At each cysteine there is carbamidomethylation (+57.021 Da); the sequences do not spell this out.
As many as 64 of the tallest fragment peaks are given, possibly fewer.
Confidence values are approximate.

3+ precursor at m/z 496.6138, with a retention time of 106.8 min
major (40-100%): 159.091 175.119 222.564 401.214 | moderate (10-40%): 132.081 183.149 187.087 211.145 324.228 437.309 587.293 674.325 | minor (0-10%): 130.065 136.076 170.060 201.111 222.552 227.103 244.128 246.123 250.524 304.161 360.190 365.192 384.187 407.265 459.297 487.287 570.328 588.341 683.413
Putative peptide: LPLLYTLSWPER
Conf.: very strong, 99%
Mods: none
Formula: C72H110N16O18
Calculated monoisotopic mass: 1486.8184 Da
Precursor error: +0.8 ppm
Backbone bonds with an ion: 8 of 11
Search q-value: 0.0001
Protein match: 1-deoxy-D-xylulose-5-phosphate reductoisomerase (KK1_043698, A0A151QY97)
Organism: Cajanus cajan
Precursor neutral mass: 1486.820 Da
Order not shown by the fragments: L1-P2, Y5-L7
Peaks accounted for: 401.214 -> y3; 159.091 -> imm(W); 175.119 -> y1; 324.228 -> b3; 674.325 -> y5; 211.145 -> b2; 587.293 -> y4; 183.149 -> a2; 437.309 -> b4; 384.187 -> y3-NH3; 201.111 -> y3 2+; 227.103 -> int(PE); 136.076 -> imm(Y); 588.341 -> int(PLLYT); 683.413 -> b6-H2O; 304.161 -> y2; 487.287 -> int(PLLY)

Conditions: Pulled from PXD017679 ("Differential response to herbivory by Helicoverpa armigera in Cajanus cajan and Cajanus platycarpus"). The sample was sourced from Cajanus cajan. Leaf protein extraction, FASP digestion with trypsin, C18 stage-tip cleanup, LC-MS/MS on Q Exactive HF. Recorded for this sample: material: leaf. Proteolysis: trypsin. What were the spectra measured on? Q Exactive HF.